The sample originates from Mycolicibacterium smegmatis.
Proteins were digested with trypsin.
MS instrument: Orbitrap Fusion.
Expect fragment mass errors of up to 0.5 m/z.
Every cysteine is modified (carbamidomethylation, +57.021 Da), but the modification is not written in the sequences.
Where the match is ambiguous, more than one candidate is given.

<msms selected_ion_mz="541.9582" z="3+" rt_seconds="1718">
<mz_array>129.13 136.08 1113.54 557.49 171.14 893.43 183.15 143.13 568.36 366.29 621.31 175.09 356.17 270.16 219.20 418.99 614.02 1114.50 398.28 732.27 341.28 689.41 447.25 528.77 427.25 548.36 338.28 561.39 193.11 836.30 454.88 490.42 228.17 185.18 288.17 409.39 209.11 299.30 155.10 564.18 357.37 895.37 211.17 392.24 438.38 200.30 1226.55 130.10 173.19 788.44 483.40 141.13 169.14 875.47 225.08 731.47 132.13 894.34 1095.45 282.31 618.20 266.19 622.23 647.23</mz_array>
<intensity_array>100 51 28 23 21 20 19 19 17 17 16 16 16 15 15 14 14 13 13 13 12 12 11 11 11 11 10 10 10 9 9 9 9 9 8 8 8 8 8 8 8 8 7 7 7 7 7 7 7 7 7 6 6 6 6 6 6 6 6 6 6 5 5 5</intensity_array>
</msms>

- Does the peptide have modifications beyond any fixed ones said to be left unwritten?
  No, nothing to report.

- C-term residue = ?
  Leucine or isoleucine (L/I)

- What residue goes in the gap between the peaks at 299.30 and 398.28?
  Measured gap 98.98 versus residue mass 99.07: a match to valine (V).

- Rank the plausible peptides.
  KVAVIGYGSQGHAHSL
Estimated probability: 99%
Competing matches: nothing close

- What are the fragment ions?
  136.08	Imm-Y
1113.54	y11
557.49	y11++
893.43	y9
568.36	b6
621.31	y6
356.17	y3
219.20	y2
418.99	y8++
614.02	y12++
1114.50	y11 isotope
398.28	b4
732.27	y7-NH3
447.25	y9++
528.77	y10++
427.25	y4
548.36	y11-H2O++
338.28	y3-H2O
836.30	y8
228.17	b2
299.30	b3
564.18	y5
211.17	b2-NH3
1226.55	y12
788.44	b8
483.40	a5
875.47	b9
731.47	b7
132.13	y1
894.34	y9 isotope
1095.45	y11-H2O
622.23	y6 isotope

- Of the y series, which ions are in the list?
  y1, y2, y3, y4, y5, y6, y8, y9, y10, y11 and y12.